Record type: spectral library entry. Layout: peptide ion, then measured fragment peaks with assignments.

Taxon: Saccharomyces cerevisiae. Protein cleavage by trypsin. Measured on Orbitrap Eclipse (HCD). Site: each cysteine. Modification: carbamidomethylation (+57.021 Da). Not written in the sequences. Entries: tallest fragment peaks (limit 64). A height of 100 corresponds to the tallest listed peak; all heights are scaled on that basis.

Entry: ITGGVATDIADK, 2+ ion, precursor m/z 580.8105
x 154.05 y 3;
x 157.13 y 4;
x 159.09 y 6;
x 181.63 y 8;
x 183.11 y 4;
x 187.11 y 4;
x 187.14 y 37 id a2;
x 191.11 y 3;
x 201.12 y 7;
x 215.10 y 6;
x 215.14 y 22 id b2;
x 216.10 y 5 id internal-TGG;
x 218.06 y 5;
x 229.12 y 5;
x 240.13 y 7;
x 244.17 y 14 id a3;
x 246.13 y 9;
x 257.09 y 11;
x 274.12 y 17;
x 315.17 y 6 id y3-H2O;
x 331.14 y 5;
x 333.18 y 6 id y3;
x 358.21 y 7;
x 376.14 y 5;
x 411.56 y 4;
x 429.24 y 7;
x 440.26 y 9;
x 446.26 y 7 id y4;
x 473.23 y 9;
x 489.23 y 4;
x 524.71 y 11;
x 545.26 y 5;
x 561.29 y 6 id y5;
x 563.73 y 6;
x 645.28 y 43;
x 646.29 y 5;
x 650.40 y 19;
x 662.33 y 9 id y6;
x 690.30 y 4;
x 733.37 y 28 id y7;
x 762.37 y 4;
x 796.36 y 5;
x 831.36 y 14;
x 832.44 y 7 id y8;
x 833.42 y 9;
x 860.36 y 8;
x 888.38 y 100;
x 889.42 y 11;
x 890.45 y 4;
x 933.47 y 6;
x 946.48 y 56 id y10;
x 948.44 y 18;
x 1039.72 y 5;
x 1047.53 y 33 id y11;
x 1048.42 y 10
Match confidence: 0.99